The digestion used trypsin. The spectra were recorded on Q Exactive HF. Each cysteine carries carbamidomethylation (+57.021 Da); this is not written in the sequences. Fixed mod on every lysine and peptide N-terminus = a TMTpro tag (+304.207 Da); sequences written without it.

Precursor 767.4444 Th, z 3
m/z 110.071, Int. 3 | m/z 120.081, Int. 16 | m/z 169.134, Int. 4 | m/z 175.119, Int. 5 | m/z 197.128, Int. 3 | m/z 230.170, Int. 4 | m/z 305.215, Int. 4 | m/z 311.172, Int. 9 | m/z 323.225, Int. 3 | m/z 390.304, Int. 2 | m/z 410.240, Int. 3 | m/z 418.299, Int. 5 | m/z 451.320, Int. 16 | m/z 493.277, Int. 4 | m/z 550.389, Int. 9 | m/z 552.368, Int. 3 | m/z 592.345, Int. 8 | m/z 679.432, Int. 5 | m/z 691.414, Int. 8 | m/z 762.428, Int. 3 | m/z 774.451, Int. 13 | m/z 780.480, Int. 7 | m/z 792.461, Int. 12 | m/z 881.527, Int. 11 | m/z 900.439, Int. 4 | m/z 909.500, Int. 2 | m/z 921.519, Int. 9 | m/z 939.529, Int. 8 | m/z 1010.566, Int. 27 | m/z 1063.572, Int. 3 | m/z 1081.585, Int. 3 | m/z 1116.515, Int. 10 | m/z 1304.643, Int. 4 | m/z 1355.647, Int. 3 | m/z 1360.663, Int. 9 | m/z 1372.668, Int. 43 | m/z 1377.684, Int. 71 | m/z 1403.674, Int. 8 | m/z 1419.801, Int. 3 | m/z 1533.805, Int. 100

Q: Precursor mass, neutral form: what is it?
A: The neutral mass is 2299.311 Da, from (m/z − 1.00728) × 3.

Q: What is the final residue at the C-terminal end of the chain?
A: Lysine, written K.

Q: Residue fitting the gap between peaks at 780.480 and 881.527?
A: gap=101.047; residue=threonine (T); residue mass=101.048

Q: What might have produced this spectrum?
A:
1) GMVVTFAPVNVTTEVK (0.99)

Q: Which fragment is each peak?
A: 451.320 -> y1 | 550.389 -> y2 | 679.432 -> y3 | 780.480 -> y4 | 881.527 -> y5 | 493.277 -> b2 | 592.345 -> b3 | 691.414 -> b4 | 792.461 -> b5 | 939.529 -> b6 | 1010.566 -> b7 | 1419.801 -> b11 | 774.451 -> b5-H2O | 921.519 -> b6-H2O | 311.172 -> int. PVN | 410.240 -> int. PVNV | 120.081 -> imm F | 305.215 -> whole tag

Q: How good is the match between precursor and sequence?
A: The deviation from the calculated m/z of 767.4442 is +0.3 ppm.

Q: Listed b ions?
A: b2, b3, b4, b5, b6, b7 and b11.

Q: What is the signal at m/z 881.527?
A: m/z 881.527 is assigned as y5, that is, the last 5 residues (TTEVK), charge 1+.